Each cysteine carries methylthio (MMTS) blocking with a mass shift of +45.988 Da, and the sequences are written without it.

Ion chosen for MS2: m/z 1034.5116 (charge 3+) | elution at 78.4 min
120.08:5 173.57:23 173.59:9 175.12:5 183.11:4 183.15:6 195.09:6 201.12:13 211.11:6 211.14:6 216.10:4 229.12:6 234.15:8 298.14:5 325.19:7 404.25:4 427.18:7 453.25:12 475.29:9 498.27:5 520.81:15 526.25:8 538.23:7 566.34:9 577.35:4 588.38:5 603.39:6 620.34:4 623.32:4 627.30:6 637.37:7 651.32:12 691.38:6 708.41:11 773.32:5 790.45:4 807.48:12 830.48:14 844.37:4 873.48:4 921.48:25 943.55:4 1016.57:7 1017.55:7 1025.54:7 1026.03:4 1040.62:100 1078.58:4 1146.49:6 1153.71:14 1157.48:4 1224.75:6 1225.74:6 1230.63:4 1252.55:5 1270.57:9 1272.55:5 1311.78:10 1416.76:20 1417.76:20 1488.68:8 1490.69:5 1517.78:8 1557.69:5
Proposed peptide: EVESVTPEHCIFASNTSALPINQIAAVSK [confident, 99%]
Molecular formula: C134H217N35O45S2 | Theoretical neutral mass: 3100.5209 Da | Share of listed intensity explained: 57% | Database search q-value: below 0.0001 | Species: Mus musculus | Measured neutral mass: 3100.513 Da | Stretches of unproven order: E1-V2, E3-C10, F12-A13, S14-T16, N22-Q23, A26-V27, S28-K29
Ion assignments:
1040.62: y10
520.81: y10^2
1153.71: y11
830.48: y8
201.12: a2
453.25: int. PINQ
1311.78: y13
566.34: int. PINQI
475.29: y5
1270.57: b11
1488.68: b13
526.25: b5-H2O
234.15: y2
427.18: b4-H2O
325.19: int. PIN
637.37: int. PINQIA
1225.74: y12+i
183.15: int. LP-CO
211.14: int. LP
1224.75: y12
627.30: b6-H2O
211.11: b2-H2O
229.12: b2
1557.69: b14-H2O
120.08: immonium F
773.32: int. PEHCIF
588.38: y6
1252.55: b11-H2O
577.35: y11^2
404.25: y4
1157.48: b10
943.55: y9
216.10: int. NT

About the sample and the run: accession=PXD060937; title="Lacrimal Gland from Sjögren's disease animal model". Species: Mus musculus. Conditions of this sample: material: lacrimal gland; strain: BALB/c; health: healthy control; time: 38 weeks of age; extract: urea lysate, S-Trap tryptic digest. The protease here was trypsin. Spectra from Orbitrap Fusion ETD, fragmentation method HCD.